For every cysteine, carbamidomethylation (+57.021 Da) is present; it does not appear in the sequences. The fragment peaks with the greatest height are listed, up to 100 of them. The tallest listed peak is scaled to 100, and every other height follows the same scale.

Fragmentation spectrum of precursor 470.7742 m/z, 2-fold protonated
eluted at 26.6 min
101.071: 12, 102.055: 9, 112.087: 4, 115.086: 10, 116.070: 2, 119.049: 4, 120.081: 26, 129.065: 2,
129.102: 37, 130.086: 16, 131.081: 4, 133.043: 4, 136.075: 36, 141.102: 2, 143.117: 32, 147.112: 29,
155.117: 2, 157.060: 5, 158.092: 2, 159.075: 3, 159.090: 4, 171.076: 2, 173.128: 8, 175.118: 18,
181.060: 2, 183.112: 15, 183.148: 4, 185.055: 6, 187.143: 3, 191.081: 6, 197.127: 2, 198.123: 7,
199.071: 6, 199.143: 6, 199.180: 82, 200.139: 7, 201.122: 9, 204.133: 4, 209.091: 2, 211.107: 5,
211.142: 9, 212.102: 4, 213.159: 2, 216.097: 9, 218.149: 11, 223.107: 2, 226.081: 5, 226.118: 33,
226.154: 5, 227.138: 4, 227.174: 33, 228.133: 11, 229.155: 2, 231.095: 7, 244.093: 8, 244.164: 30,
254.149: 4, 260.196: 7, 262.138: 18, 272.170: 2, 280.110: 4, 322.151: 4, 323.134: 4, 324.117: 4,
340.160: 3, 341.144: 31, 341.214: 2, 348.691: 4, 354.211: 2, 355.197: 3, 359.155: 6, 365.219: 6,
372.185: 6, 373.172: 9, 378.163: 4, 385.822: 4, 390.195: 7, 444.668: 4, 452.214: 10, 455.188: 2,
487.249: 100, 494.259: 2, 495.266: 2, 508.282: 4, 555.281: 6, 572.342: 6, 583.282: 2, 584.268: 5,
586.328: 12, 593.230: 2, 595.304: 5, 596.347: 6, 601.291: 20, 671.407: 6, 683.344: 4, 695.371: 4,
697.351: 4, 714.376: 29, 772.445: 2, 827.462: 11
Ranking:
- ILLNPQDK (confident)
PTMs: none
Theoretical neutral mass: 939.5389 Da
Share of listed intensity explained: 46%
Bonds covered: 7 of 7
Protein: Polymeric immunoglobulin receptor (PIGR, P01833)
Protein positions: 297-304
Organism: Homo sapiens
Observed mass: 939.534 Da
Order not fixed by the main ion series: none
Fragment ions: 487.25 (y4), 199.18 (a2), 129.10 (y1-H2O), 227.17 (b2), 341.14 (int(PQD)), 714.38 (y6), 147.11 (y1), 601.29 (y5), 262.14 (y2), 130.09 (y1-NH3), 101.07 (imm Q), 827.46 (y7), 373.17 (y3-NH3), 390.20 (y3), 372.19 (y3-H2O), 584.27 (y5-NH3), 697.35 (y6-NH3), 340.16 (int(NPQ)), 455.19 (int(NPQD)), 341.21 (int(LLN)), 583.28 (y5-H2O)

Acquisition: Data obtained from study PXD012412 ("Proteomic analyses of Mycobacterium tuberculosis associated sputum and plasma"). The study's record names Mycobacterium tuberculosis and Homo sapiens. Sample details: extract: FASP tryptic digest. Cleavage enzyme: trypsin. MS/MS on Q Exactive, fragmentation by HCD.